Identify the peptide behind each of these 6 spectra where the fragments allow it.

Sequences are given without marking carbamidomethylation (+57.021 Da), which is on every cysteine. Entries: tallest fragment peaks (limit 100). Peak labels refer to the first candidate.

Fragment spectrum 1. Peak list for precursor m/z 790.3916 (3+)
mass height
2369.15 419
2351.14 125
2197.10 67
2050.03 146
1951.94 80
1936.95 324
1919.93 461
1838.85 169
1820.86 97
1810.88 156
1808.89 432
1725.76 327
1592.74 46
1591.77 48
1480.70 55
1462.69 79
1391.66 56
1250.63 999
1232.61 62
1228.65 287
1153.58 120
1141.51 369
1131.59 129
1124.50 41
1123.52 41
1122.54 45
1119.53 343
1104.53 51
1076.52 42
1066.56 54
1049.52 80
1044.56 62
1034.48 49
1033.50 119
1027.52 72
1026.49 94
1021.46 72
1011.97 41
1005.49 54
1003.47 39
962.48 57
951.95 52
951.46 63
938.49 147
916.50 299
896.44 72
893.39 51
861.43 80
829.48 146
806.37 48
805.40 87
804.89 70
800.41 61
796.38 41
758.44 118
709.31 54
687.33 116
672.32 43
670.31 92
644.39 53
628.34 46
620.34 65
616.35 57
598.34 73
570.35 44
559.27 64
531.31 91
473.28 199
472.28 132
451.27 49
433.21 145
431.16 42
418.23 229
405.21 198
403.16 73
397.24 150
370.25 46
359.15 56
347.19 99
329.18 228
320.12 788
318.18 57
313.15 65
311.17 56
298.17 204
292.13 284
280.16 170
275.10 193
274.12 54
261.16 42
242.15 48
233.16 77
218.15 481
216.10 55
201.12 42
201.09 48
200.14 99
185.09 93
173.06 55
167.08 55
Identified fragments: none
Top candidate: not identified
Observed mass: 2368.153 Da

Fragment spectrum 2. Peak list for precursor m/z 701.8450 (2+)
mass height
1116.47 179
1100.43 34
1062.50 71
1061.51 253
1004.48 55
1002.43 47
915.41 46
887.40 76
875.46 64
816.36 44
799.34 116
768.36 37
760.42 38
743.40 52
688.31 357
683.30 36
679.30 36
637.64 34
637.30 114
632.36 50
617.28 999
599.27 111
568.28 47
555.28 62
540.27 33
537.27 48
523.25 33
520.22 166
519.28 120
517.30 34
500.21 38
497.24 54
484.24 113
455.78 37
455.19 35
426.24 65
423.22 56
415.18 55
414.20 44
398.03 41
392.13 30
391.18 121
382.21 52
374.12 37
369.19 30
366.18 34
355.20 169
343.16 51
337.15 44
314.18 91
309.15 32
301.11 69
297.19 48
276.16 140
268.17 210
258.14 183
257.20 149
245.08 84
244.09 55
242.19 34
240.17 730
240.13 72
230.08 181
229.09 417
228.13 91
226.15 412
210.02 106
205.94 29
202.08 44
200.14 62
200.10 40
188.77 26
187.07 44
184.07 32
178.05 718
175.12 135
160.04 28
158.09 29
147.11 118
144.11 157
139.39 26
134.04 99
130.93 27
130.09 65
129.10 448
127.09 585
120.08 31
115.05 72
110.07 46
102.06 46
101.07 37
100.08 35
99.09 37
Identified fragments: 147.11 y1, 276.16 y2, 391.18 y3, 519.28 y4, 632.36 y5, 760.42 y6, 875.46 y7, 1004.48 y8, 1061.51 y9, 115.05 b2, 229.09 b3, 129.10 y1-H2O, 130.09 y1-NH3, 258.14 y2-H2O, 743.40 y6-NH3, 101.07 Q immonium, 102.06 E immonium
Top candidate: GGNLGEN[Deamidated]QIKDEK, probability 98%
PTMs: deamidation on N7 | Backbone bonds with an ion: 11 of 12 | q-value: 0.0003 | Observed mass: 1401.675 Da

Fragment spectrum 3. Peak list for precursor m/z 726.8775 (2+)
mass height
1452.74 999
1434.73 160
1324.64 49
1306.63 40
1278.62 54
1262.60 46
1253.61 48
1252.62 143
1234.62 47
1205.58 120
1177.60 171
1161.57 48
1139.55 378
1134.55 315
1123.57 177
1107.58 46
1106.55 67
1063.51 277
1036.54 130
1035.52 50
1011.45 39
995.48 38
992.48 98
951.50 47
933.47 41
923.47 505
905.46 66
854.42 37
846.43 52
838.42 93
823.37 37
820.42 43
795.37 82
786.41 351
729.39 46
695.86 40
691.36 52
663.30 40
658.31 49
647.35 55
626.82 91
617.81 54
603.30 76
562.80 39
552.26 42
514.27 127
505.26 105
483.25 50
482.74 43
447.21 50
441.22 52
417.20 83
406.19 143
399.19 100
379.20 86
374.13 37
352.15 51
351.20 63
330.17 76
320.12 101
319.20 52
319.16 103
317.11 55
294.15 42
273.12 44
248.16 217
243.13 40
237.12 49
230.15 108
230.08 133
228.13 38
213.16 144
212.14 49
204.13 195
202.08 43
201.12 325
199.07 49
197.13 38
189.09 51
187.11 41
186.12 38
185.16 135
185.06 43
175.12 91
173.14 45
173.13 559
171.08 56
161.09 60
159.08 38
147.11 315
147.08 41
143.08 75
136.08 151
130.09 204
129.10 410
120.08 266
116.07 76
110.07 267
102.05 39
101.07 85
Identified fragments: none
Top candidate: unknown
Observed mass: 1451.740 Da

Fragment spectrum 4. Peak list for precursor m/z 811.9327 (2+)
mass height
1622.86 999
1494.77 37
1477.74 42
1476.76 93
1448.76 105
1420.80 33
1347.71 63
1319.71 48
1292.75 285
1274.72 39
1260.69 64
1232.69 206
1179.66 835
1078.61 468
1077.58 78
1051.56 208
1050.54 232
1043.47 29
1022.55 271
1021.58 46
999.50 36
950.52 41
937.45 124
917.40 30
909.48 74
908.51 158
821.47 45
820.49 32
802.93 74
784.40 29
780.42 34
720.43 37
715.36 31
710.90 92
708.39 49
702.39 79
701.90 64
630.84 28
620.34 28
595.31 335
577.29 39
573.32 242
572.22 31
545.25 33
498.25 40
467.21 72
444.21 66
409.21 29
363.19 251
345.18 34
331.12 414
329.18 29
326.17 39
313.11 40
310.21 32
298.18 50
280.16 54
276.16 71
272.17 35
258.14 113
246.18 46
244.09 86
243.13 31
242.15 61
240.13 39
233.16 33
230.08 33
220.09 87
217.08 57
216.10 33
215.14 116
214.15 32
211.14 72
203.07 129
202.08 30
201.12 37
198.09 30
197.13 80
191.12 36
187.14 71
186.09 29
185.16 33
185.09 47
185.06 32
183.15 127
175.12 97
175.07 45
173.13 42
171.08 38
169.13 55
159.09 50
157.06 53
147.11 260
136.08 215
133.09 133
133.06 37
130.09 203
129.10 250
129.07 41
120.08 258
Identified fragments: none
Top candidate: no confident match
Observed mass: 1621.851 Da

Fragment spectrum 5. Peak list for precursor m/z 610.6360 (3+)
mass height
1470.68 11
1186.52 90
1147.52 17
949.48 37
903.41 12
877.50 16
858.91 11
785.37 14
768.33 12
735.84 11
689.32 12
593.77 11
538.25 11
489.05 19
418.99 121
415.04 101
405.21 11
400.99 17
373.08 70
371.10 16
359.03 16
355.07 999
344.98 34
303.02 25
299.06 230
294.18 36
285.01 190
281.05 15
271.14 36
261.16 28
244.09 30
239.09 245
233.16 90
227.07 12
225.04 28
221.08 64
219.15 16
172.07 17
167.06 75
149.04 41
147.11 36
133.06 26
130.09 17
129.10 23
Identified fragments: 147.11 y1, 294.18 y2, 538.25 y4, 768.33 y6, 1186.52 y10, 593.77 y10 2+, 1470.68 y13, 735.84 y13 2+, 785.37 y14 2+, 858.91 y15 2+, 261.16 b2, 949.48 b9, 129.10 y1-H2O, 130.09 y1-NH3, 405.21 y3-H2O, 233.16 a2
Top candidate: LFVGNLPADITEDEFK plus a sodium ion in place of a proton (+21.982 Da), site not determined, probability 40%
Observed mass: 1828.886 Da

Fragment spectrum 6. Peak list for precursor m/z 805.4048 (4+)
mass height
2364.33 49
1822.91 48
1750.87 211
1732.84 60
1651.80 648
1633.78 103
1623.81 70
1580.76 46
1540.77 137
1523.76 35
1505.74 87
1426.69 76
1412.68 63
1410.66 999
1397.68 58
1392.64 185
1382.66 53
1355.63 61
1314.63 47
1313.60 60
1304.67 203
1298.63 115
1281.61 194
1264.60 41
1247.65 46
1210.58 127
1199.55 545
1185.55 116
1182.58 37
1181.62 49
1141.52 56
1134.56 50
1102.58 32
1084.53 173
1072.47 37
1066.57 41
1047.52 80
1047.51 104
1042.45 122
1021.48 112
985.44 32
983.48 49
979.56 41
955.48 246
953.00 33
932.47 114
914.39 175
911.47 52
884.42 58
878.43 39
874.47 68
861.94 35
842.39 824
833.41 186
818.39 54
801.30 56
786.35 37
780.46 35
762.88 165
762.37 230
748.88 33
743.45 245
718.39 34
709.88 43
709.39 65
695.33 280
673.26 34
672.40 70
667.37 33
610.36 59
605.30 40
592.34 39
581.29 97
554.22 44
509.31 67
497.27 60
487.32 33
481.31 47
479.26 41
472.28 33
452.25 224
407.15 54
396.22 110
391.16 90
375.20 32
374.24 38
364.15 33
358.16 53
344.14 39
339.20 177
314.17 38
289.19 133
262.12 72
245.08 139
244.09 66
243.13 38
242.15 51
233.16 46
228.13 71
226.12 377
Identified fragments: 289.19 y3, 452.25 y4, 581.29 y5, 695.33 y6, 842.39 y7, 955.48 y8, 1084.53 y9, 1199.55 y10, 1298.63 y11, 1397.68 y12, 1355.63 y25 2+, 762.88 y28 4+, 396.22 b4, 509.31 b5, 667.37 b7, 780.46 b8, 1580.76 b16, 481.31 a5, 242.15 LGA internal, 244.09 AGN[Deamidated] internal, 314.17 AEI internal, 339.20 LPQ internal, 344.14 VDE internal, 358.16 DEI internal, 364.15 YAE internal, 375.20 IFN internal, 391.16 FNE internal, 407.15 NEY internal, 497.27 PQLGT internal, 554.22 FNEY internal, 610.36 PQLGTL internal
Top candidate: GLPQLGTLGAGN[Deamidated]HYAEIQVVDEIFNEYAAK, probability 85%
PTMs: deamidation on N12 | Backbone bonds with an ion: 16 of 29 | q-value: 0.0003 | Observed mass: 3217.590 Da

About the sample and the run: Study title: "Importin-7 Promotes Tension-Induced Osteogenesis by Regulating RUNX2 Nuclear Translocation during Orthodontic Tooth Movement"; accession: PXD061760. The sample is from Rattus norvegicus. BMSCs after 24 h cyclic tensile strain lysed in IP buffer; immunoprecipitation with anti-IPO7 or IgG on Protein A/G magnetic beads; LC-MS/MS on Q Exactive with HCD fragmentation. Protein digestion was performed with trypsin. Spectra from Q Exactive. Multiply charged fragments may be listed at their singly charged m/z, since the data were charge-deconvoluted.